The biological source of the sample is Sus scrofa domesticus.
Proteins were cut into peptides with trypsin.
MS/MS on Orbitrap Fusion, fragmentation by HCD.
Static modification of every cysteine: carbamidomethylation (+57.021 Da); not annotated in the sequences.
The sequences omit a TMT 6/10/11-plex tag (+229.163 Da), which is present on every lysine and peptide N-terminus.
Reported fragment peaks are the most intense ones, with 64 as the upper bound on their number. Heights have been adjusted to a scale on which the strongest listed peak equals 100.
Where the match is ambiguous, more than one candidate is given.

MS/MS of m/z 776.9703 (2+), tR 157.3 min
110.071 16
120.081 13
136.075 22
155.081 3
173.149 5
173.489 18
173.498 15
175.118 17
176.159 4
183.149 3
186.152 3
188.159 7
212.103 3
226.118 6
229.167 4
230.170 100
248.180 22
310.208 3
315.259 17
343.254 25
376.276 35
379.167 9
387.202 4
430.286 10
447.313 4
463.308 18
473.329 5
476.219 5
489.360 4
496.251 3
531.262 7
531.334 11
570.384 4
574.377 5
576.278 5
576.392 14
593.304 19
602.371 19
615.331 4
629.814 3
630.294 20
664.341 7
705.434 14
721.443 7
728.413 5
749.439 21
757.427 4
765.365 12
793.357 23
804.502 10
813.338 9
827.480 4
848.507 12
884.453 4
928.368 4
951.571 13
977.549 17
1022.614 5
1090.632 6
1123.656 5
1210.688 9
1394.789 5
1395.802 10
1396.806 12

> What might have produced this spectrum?
LSTAFVELSK (0.99)

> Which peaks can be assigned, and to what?
  120.081 F immonium
  230.170 cleaved tag
  315.259 a1
  343.254 b1
  376.276 y1
  430.286 b2
  463.308 y2
  531.334 b3
  574.377 a4
  576.392 y3
  602.371 b4
  705.434 y4
  721.443 a5
  749.439 b5
  804.502 y5
  848.507 b6
  951.571 y6
  977.549 b7
  1022.614 y7
  1090.632 b8
  1123.656 y8
  1210.688 y9

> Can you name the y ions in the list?
y1, y2, y3, y4, y5, y6, y7, y8 and y9.

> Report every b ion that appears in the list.
b1, b2, b3, b4, b5, b6, b7 and b8.